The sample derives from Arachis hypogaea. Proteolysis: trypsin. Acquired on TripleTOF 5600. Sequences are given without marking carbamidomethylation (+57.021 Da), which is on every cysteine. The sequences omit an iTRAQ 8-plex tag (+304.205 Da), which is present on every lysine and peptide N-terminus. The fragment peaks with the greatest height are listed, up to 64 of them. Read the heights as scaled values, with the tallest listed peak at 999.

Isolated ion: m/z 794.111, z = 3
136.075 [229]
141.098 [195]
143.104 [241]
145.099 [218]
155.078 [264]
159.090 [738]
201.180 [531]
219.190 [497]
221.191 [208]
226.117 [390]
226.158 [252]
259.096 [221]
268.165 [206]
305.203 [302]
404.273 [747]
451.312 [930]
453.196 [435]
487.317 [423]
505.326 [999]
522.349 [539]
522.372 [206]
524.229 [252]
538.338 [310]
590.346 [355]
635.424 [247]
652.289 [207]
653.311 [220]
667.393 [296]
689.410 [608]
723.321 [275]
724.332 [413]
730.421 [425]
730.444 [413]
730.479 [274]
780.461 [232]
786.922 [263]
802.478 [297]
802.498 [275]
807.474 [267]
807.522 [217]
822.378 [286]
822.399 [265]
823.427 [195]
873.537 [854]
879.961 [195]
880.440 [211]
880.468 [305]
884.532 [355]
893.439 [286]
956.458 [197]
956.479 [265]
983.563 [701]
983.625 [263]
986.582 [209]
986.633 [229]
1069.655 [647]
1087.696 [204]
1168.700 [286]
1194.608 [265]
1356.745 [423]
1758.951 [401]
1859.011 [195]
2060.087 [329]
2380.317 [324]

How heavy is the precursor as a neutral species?
2379.311 Da, i.e. (m/z − 1.00728) × 3.

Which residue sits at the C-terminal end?
Residue: lysine (K).

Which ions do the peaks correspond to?
226.16 -> y1++, 451.31 -> y1, 505.33 -> y2-NH3, 522.35 -> y2, 590.35 -> b3, 689.41 -> b4, 802.50 -> b5, 807.47 -> y5, 873.54 -> b6, 986.63 -> b7, 1069.66 -> b8-H2O, 1194.61 -> y8, 1859.01 -> b15, 2380.32 -> precursor

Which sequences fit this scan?
VGEVIAITVEEEGDIAK (confidence 0.99)

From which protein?
Acetyltransferase component of pyruvate dehydrogenase complex (Ahy_B09g095838, A0A444XGN0), residues 182 to 198.

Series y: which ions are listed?
y1, y2, y5 and y8.

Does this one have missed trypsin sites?
No missed sites.